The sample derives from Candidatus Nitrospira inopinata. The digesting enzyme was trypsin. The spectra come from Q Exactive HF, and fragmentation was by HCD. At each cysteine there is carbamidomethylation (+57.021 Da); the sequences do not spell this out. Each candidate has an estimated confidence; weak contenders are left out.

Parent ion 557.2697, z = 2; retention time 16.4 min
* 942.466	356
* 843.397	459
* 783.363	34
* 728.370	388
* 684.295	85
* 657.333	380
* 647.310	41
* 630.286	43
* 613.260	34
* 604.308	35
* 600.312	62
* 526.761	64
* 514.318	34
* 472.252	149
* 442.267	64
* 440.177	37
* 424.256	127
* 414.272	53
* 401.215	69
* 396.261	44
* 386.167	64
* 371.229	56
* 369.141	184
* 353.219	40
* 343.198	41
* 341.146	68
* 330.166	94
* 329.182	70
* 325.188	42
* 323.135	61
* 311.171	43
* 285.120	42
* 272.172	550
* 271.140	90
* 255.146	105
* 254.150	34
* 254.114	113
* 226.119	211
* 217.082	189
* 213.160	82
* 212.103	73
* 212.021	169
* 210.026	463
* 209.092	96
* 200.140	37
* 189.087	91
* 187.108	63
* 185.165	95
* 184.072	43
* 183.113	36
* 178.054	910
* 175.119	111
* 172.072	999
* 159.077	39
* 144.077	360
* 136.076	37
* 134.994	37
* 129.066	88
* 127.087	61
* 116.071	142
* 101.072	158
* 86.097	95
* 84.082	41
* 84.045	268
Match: (+43.01)-QVDAGQAEPR
Conf.: 80%
Next best: none found
Peaks accounted for: b1 at 172.072; y2 at 272.172; y8 at 843.397; y7 at 728.370; y6 at 657.333; a1 at 144.077; y9 at 942.466; imm. E-18 at 84.045; b3-17 at 369.141; imm. Q at 101.072; y4 at 472.252; b2-17 at 254.114; y1 at 175.119; y2-17 at 255.146; b2 at 271.140; internal AG at 129.066; y3 at 401.215; b3 at 386.167; y5 at 600.312; b4-17 at 440.177